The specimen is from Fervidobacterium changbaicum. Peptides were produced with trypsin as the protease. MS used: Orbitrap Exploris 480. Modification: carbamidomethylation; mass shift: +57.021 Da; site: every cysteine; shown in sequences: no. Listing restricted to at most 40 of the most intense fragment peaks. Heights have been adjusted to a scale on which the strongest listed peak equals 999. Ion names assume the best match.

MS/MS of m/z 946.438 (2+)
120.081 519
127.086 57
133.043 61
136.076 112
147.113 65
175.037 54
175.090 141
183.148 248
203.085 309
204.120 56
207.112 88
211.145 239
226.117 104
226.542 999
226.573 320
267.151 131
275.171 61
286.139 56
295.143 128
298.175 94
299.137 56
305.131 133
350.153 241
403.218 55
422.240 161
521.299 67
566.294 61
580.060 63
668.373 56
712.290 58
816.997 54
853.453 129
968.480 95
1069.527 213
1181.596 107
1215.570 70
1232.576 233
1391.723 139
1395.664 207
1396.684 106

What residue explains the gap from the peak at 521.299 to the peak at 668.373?
For a gap of 147.074, the match is phenylalanine (F), with residue mass 147.068.

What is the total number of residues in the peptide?
Residues: 15.

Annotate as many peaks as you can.
147.113 (y1+ +K), 275.171 (y2+ +Q), 422.240 (y3+ +F), 521.299 (y4+ +V), 668.373 (y5+ +F), 853.453 (y7+ +GQ), 968.480 (y8+ +D), 1069.527 (y9+ +T), 1232.576 (y10+ +Y), 1395.664 (y11+ +Y), 203.085 (b2+ +AM), 350.153 (b3+ +F), 1215.570 (y10-NH3+), 175.090 (a2+), 267.151 (FF-CO internal), 295.143 (FF internal), 120.081 (F immonium), 136.076 (Y immonium)

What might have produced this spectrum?
AMFFYYTDGQFVFQK (almost certain, 99%)

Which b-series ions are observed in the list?
b2 and b3.

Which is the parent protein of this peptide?
Diguanylate cyclase (CBS1_03215, A0ABX5QQU9), residues 476 to 490.

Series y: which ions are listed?
y1, y2, y3, y4, y5, y7, y8, y9, y10 and y11.